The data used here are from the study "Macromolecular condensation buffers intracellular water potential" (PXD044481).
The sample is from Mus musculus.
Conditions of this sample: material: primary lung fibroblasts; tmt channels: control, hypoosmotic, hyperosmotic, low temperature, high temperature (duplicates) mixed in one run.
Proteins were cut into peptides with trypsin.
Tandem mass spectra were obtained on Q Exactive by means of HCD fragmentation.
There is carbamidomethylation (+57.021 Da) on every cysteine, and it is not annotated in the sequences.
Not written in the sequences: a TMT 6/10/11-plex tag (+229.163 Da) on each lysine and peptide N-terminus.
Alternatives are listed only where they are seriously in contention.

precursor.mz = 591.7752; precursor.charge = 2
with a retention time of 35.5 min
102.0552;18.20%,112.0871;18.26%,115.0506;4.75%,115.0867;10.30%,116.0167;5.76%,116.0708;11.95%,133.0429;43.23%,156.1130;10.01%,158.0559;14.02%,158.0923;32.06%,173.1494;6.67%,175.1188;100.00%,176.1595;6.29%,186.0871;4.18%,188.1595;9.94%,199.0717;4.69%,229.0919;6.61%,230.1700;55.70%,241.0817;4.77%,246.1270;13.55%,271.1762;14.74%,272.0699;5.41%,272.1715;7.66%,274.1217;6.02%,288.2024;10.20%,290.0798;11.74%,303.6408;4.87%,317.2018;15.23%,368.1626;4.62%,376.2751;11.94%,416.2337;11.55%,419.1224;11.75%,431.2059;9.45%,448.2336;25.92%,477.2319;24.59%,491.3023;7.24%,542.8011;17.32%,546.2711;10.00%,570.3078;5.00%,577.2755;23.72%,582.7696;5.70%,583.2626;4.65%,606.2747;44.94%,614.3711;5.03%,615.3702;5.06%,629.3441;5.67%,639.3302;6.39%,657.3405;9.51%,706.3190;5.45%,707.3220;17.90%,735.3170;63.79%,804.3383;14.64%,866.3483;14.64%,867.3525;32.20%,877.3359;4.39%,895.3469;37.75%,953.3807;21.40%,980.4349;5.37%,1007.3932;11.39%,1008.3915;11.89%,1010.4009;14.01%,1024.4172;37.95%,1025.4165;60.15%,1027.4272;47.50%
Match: SCEECLR (99%)
Modifications: only the fixed ones; Chemical formula: C43[13C]4H80N13[15N]O17S2; Precursor mass error: -1.1 ppm
Peaks accounted for: 175.1188 y1, 288.2024 y2, 448.2336 y3, 577.2755 y4, 706.3190 y5, 866.3483 y6, 317.2018 b1, 477.2319 b2, 606.2747 b3, 735.3170 b4, 895.3469 b5, 158.0923 y1-17, 271.1762 y2-17, 431.2059 y3-17, 877.3359 b5-18, 707.3220 a4, 867.3525 a5, 582.7696 parent-18^2, 583.2626 parent-17^2, 419.1224 internal CEE, 102.0552 imm(E), 112.0871 imm(R-17), 133.0429 imm(C(cam)), 230.1700 cleaved tag